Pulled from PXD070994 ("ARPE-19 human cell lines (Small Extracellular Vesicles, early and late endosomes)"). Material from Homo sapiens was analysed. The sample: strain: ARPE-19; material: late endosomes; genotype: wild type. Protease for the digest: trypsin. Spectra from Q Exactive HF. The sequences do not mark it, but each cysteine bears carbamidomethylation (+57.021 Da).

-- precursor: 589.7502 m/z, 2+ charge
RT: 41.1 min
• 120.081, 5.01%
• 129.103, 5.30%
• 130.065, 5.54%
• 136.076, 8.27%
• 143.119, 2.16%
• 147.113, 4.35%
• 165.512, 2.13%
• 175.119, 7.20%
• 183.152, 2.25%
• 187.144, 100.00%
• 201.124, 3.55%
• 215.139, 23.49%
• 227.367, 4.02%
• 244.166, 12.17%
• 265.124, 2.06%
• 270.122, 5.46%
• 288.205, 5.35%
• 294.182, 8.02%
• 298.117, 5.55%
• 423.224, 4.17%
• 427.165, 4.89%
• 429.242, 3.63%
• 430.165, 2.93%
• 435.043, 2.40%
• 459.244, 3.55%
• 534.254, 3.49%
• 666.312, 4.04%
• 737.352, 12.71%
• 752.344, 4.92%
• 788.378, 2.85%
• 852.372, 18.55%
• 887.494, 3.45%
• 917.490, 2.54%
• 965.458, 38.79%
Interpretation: (-17.03)-QWEYCGQPK, probability 0.99
Elemental formula: C53H71N13O16S
Calculated mass: 1177.4862 Da
Precursor mass error: -0.3 ppm
Bonds covered: 5 of 8
Neutral mass: 1177.486 Da
Ions assigned:
- 147.113: y1
- 244.166: y2
- 429.242: y4
- 752.344: y6
- 298.117: b2
- 427.165: b3
- 129.103: y1-H2O
- 270.122: a2
- 136.076: immonium Y
Apparently also in the isolation window: TILDANEEFK [z=2] - b2 215.139, y2 294.182, y3 423.224, y5 666.312, y6 737.352, y7 852.372, y8 965.458